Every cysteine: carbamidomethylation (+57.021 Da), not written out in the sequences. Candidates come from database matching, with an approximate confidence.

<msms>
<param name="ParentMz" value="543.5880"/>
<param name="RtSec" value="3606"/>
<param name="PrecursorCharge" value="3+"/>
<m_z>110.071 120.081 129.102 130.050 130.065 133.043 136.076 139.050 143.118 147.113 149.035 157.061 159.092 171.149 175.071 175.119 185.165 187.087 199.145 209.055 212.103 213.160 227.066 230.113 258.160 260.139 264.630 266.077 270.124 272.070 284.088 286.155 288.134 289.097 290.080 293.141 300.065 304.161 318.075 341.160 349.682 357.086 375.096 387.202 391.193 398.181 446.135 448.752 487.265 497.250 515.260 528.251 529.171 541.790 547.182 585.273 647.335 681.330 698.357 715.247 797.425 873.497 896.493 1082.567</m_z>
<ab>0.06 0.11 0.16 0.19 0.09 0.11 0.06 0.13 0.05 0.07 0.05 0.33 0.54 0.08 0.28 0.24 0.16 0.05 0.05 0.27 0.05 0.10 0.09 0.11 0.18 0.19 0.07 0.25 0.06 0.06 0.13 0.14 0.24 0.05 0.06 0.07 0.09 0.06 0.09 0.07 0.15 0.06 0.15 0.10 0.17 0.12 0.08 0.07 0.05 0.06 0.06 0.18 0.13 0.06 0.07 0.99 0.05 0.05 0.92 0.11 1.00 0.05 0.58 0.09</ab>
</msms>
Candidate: (+42.01)-DCGATWVVLGHSER, probability 99%
Modified residues: acetylation on the N-terminus | Chemical formula: C69H105N21O23S | Monoisotopic mass: 1627.7413 Da | Explained intensity: 75% | Backbone bonds with an ion: 12 of 13 | From protein: Triosephosphate isomerase (TPI1, P60174) | Residues: 86-99 | Protein's organism: Homo sapiens | Measured neutral mass: 1627.742 Da | Order not fixed by the main ion series: D1-C2
Peak annotations:
y7: 797.425
y5: 585.273
y6: 698.357
y8: 896.493
imm W: 159.092
int TW: 288.134
y1: 175.119
int TW-CO: 260.139
a1: 130.050
y4: 528.251
int WV-CO: 258.160
y3: 391.193
int VL-CO: 185.165
y6^2: 349.682
b3: 375.096
int WV: 286.155
b5-H2O: 529.171
int GAT: 230.113
b6-H2O: 715.247
imm C(cam): 133.043
int VL: 213.160
int TWV: 387.202
y9: 1082.567
b2: 318.075
b2-H2O: 300.065
int VV-CO: 171.149
b4: 446.135
y8^2: 448.752
b5: 547.182
y4^2: 264.630
y5^2: 293.141
imm H: 110.071
y2: 304.161
a2: 290.080
int TW-H2O: 270.124
y9^2: 541.790
b3-H2O: 357.086
int GAT-H2O: 212.103
int VV: 199.145
y12-H2O^2: 647.335
int CGA: 289.097
y6-NH3: 681.330

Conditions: The sample under study is from Homo sapiens. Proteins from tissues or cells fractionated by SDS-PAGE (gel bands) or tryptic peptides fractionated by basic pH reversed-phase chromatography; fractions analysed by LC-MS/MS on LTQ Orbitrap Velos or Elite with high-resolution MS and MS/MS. Conditions of this sample: clinical group: histologically normal; time: adult; material: kidney; extract: SDS-PAGE gel protein fractionation; method: gel fractionation, LTQ Orbitrap Elite; fraction: 27. The enzyme used for digestion was trypsin. Fragmentation method: HCD.